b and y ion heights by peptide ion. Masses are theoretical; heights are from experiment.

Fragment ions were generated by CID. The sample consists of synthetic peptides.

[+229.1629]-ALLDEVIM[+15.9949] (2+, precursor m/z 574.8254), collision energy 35
[166.0532,90] [y1]
[279.1373,330] [y2]
[378.2057,40] [y3]
[507.2483,10] [y4]
[527.3754,20] [b3]
[622.2753,10] [y5]
[642.4024,20] [b4]
[771.4450,100] [b5]
[870.5134,739] [b6]
[983.5975,999] [b7]

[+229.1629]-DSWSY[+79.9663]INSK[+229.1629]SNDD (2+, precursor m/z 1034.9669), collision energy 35
[345.1971,210] [b1]
[363.1147,10] [y3]
[432.2292,100] [b2]
[618.3085,150] [b3]
[705.3405,80] [b4]
[807.4046,80] [y5]
[810.3972,110] [b9 2+]
[819.3560,20] [y11 2+]
[853.9132,30] [b10 2+]
[862.8719,50] [y12 2+]
[894.4366,150] [y6]
[910.9347,180] [b11 2+]
[948.3702,80] [b5]
[968.4481,999] [b12 2+]
[1008.4796,320] [y7]
[1061.4542,110] [b6]
[1121.5636,110] [y8]
[1175.4972,100] [b7]
[1262.5292,20] [b8]
[1364.5933,60] [y9]
[1451.6252,110] [y10]
[1619.7871,20] [b9]
[1637.7046,60] [y11]
[1706.8191,80] [b10]
[1724.7366,180] [y12]

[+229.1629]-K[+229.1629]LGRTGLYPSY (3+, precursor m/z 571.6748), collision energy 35
[182.0812,60] [y1]
[269.1132,90] [y2]
[294.2177,40] [b1 2+]
[350.7597,20] [b2 2+]
[366.1660,290] [y3]
[379.2704,20] [b3 2+]
[457.3210,50] [b4 2+]
[478.7455,20] [y8 2+]
[507.2562,30] [y9 2+]
[507.8448,40] [b5 2+]
[529.2293,90] [y4]
[536.3556,70] [b6 2+]
[587.4281,30] [b1]
[592.8976,410] [b7 2+]
[642.3134,10] [y5]
[674.4293,999] [b8 2+]
[699.3348,20] [y6]
[700.5121,40] [b2]
[722.9557,20] [b9 2+]
[757.5336,200] [b3]
[766.4717,569] [b10 2+]
[1013.5051,20] [y9]
[1014.6824,10] [b5]
[1126.5891,20] [y10]
[1184.7880,20] [b7]

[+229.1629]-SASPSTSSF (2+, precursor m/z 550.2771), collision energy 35
[166.0863,222] [y1]
[253.1183,555] [y2]
[340.1503,222] [y3]
[388.2393,111] [b2]
[441.1980,222] [y4]
[475.2714,832] [b3]
[528.2300,832] [y5]
[625.2828,500] [y6]
[659.3562,222] [b5]
[712.3148,55] [y7]
[760.4039,610] [b6]
[847.4359,999] [b7]
[934.4679,500] [b8]

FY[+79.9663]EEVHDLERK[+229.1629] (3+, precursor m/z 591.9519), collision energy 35
[266.6920,60] [y2 2+]
[331.2133,40] [y3 2+]
[376.2757,400] [y1]
[387.7554,500] [y4 2+]
[391.1053,230] [b2]
[443.1626,40] [b6 2+]
[445.2689,250] [y5 2+]
[513.7983,809] [y6 2+]
[520.1479,220] [b3]
[532.3768,70] [y2]
[557.2181,190] [b8 2+]
[563.3325,689] [y7 2+]
[627.8538,240] [y8 2+]
[649.1906,130] [b4]
[661.4194,20] [y3]
[692.3751,999] [y9 2+]
[699.7899,140] [b10 2+]
[748.2590,50] [b5]
[774.5035,30] [y4]
[813.8900,140] [y10 2+]
[885.3179,40] [b6]
[889.5305,10] [y5]
[1000.3448,110] [b7]
[1026.5894,40] [y6]
[1113.4288,10] [b8]
[1242.4714,10] [b9]

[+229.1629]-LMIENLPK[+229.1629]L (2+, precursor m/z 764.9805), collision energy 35
[343.2543,240] [b1]
[474.2948,350] [b2]
[489.3598,40] [y2]
[586.4125,999] [y3]
[587.3788,450] [b3]
[699.4966,759] [y4]
[716.4214,310] [b4]
[813.5396,280] [y5]
[830.4644,400] [b5]
[942.5822,340] [y6]
[943.5484,739] [b6]
[1040.6012,20] [b7]
[1055.6663,250] [y7]
[1186.7067,290] [y8]

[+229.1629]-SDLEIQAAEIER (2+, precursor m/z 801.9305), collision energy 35
[304.1616,30] [y2]
[317.2022,100] [b1]
[417.2456,240] [y3]
[432.2292,979] [b2]
[529.7775,70] [y9 2+]
[545.3132,190] [b3]
[546.2882,120] [y4]
[617.3253,120] [y5]
[643.8329,10] [y11 2+]
[674.3558,999] [b4]
[688.3624,220] [y6]
[787.4399,340] [b5]
[816.4210,190] [y7]
[915.4985,410] [b6]
[929.5051,549] [y8]
[986.5356,290] [b7]
[1057.5728,250] [b8]
[1058.5476,440] [y9]
[1171.6317,889] [y10]
[1186.6154,440] [b9]
[1286.6587,130] [y11]
[1299.6993,100] [b10]
[1428.7419,260] [b11]

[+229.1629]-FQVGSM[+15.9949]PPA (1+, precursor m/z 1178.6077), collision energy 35
[377.2386,20] [b1]
[505.2972,90] [b2]
[604.3656,130] [b3]
[661.3871,70] [b4]
[674.3178,10] [y7]
[748.4191,300] [b5]
[802.3763,20] [y8]
[895.4545,999] [b6]
[992.5073,50] [b7]
[1089.5601,20] [b8]

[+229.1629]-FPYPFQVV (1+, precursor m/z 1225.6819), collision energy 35
[377.2386,110] [b1]
[474.2914,40] [b2]
[589.3344,410] [y5]
[637.3547,669] [b3]
[734.4075,20] [b4]
[752.3978,60] [y6]
[849.4505,999] [y7]
[881.4759,330] [b5]
[1009.5345,809] [b6]
[1108.6029,939] [b7]

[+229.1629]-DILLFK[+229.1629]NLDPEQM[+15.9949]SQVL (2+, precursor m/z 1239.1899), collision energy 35
[458.2812,30] [b2]
[571.3653,60] [b3]
[684.4493,60] [b4]
[708.4550,10] [b8 2+]
[721.3549,10] [y6]
[765.9684,220] [b9 2+]
[831.5178,50] [b5]
[879.0161,30] [b11 2+]
[943.0454,50] [b12 2+]
[947.4503,200] [y8]
[1016.5631,30] [b13 2+]
[1060.0791,30] [b14 2+]
[1062.4772,10] [y9]
[1124.1084,120] [b15 2+]
[1173.6426,370] [b16 2+]
[1175.5613,10] [y10]
[1188.7756,100] [b6]
[1302.8186,70] [b7]
[1415.9026,140] [b8]
[1530.9296,999] [b9]
[1646.8621,20] [y12]
[1757.0249,40] [b11]
[1793.9305,20] [y13]
[1885.0835,20] [b12]
[1907.0145,10] [y14]

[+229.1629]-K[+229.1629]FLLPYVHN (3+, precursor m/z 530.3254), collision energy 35
[270.1197,70] [y2]
[294.2177,10] [b1 2+]
[424.2939,40] [b3 2+]
[480.8360,200] [b4 2+]
[501.7740,10] [y8 2+]
[610.8940,430] [b6 2+]
[629.3042,20] [y5]
[660.4282,999] [b7 2+]
[728.9576,50] [b8 2+]
[960.6647,20] [b4]

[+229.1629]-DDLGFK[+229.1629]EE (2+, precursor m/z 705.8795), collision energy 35
[345.1971,230] [b1]
[460.2241,999] [b2]
[567.8316,380] [b6 2+]
[573.3082,170] [b3]
[630.3297,90] [b4]
[632.3529,779] [b7 2+]
[634.3609,150] [y3]
[777.3980,120] [b5]
[781.4293,90] [y4]
[838.4508,350] [y5]
[951.5349,929] [y6]
[1066.5618,270] [y7]

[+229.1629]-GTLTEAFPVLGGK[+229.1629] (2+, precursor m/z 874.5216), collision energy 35
[287.1917,20] [b1]
[376.2757,60] [y1]
[388.2393,80] [b2]
[433.2972,60] [y2]
[473.7998,50] [y7 2+]
[490.3187,250] [y3]
[501.3234,110] [b3]
[602.3711,120] [b4]
[603.4027,240] [y4]
[702.4711,40] [y5]
[731.4137,360] [b5]
[799.5239,999] [y6]
[802.4508,460] [b6]
[946.5923,290] [y7]
[949.5192,659] [b7]
[1017.6295,250] [y8]
[1046.5720,30] [b8]
[1145.6404,140] [b9]
[1146.6720,170] [y9]
[1247.7197,150] [y10]
[1258.7245,130] [b10]
[1315.7460,40] [b11]
[1360.8037,60] [y11]
[1372.7673,20] [b12]
[1461.8514,20] [y12]